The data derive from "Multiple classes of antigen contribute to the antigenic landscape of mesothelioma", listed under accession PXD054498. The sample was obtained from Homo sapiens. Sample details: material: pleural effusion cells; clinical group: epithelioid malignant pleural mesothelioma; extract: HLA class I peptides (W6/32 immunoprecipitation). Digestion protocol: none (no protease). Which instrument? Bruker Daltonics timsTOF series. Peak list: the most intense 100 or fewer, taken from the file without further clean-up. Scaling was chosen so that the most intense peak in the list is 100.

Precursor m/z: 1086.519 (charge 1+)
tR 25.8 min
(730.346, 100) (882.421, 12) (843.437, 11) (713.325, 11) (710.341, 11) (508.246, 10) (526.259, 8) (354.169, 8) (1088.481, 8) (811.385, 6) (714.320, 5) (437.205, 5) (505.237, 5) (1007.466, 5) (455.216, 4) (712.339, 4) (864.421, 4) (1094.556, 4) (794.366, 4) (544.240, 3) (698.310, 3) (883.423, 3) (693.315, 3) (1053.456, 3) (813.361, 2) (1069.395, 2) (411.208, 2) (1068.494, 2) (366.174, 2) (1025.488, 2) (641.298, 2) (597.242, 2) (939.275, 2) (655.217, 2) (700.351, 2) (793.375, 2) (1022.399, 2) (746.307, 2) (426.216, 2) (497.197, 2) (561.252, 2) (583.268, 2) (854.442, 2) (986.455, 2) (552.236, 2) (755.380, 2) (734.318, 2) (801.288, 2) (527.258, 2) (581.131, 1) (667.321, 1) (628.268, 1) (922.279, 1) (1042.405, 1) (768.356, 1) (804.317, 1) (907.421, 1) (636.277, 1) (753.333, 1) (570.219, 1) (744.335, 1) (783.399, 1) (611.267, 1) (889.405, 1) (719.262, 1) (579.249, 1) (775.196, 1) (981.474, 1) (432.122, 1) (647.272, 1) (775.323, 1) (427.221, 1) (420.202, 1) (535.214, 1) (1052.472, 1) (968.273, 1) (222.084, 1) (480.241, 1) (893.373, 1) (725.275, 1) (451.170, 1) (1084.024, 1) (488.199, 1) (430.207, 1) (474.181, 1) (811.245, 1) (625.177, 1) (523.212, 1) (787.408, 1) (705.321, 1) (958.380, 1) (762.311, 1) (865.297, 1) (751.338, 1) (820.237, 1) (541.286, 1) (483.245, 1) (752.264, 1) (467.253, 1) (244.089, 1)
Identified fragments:
ion	m/z
y_4	505.237
y_6 +PQ	730.346
y_7 +I	843.437
b_2 +DQ	244.089
b_6	710.341
b_7 +T	811.385
b_8 +A	882.421
y_6-H2O	712.339
y_6-NH3	713.325
b_4-NH3	437.205
b_6-NH3	693.315
b_7-H2O	793.375
b_7-NH3	794.366
b_8-H2O	864.421
a_7	783.399
parent-H2O	1068.494
internal PQQ	354.169
internal PQQT	455.216
internal QIPQ	467.253
internal PQQTA	526.259
internal PQQTA+i	527.258
y_6-NH3+i	714.320
b_8+i	883.423
Top candidate: DQIPQQTAW
Probability: 99%
Modifications: none; Matched intensity: 62%; Bonds covered: 6 of 8; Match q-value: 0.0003; Taxon: Homo sapiens; Neutral mass: 1085.512 Da; Stretches of unproven order: D1-Q2, P4-Q5